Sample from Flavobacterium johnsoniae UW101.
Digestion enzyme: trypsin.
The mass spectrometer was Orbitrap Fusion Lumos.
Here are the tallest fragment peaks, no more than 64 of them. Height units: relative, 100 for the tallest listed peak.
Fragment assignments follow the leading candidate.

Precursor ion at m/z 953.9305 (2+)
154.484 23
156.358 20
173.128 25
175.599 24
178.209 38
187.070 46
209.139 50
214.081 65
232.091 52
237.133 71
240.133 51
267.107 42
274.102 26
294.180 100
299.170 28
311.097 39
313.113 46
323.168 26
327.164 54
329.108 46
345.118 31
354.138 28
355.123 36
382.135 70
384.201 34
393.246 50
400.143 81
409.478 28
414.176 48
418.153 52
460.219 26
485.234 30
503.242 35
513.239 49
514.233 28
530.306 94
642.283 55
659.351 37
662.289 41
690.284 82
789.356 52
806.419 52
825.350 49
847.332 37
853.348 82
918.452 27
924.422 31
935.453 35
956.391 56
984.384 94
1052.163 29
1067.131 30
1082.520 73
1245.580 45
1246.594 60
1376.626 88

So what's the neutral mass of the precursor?
1905.846 Da [(m/z − 1.00728) × 2].

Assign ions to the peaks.
187.07: b2
214.08: internal SGS-H2O
232.09: internal SGS
274.10: b3
294.18: y2
313.11: b4-H2O
384.20: internal HVF
393.25: y3
400.14: b5-H2O
414.18: internal FEH
418.15: b5
513.24: internal FEHV
530.31: y4
659.35: y5
662.29: b7
806.42: y6
825.35: b8
935.45: y7
1082.52: y8
1245.58: y9
1246.59: y9 isotope
1376.63: y10

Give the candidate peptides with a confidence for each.
ADSGSIMYFEFEHVFK - 0.99